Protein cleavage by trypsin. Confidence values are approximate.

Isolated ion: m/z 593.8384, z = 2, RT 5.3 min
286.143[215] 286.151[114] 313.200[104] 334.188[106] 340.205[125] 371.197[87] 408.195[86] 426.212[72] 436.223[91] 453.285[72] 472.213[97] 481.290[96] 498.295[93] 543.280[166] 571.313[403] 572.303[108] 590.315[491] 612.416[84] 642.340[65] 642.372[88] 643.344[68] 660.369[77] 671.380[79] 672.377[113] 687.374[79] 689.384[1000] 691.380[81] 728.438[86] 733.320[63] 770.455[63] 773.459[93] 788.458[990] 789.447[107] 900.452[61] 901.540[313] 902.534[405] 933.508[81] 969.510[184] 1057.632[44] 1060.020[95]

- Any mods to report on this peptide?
  No.

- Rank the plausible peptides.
  EGVIVVEKDAK (very strong, 99%)

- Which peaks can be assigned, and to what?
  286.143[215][b3] 286.151[114][none] 313.200[104][none] 334.188[106][none] 340.205[125][none] 371.197[87][none] 408.195[86][none] 426.212[72][none] 436.223[91][none] 453.285[72][none] 472.213[97][none] 481.290[96][none] 498.295[93][b5] 543.280[166][none] 571.313[403][none] 572.303[108][y5-H2O] 590.315[491][y5] 612.416[84][none] 642.340[65][none] 642.372[88][none] 643.344[68][none] 660.369[77][none] 671.380[79][y6-H2O] 672.377[113][none] 687.374[79][none] 689.384[1000][y6] 691.380[81][none] 728.438[86][none] 733.320[63][none] 770.455[63][y7-H2O] 773.459[93][none] 788.458[990][y7] 789.447[107][none] 900.452[61][none] 901.540[313][y8] 902.534[405][none] 933.508[81][none] 969.510[184][b9] 1057.632[44][y10] 1060.020[95][none]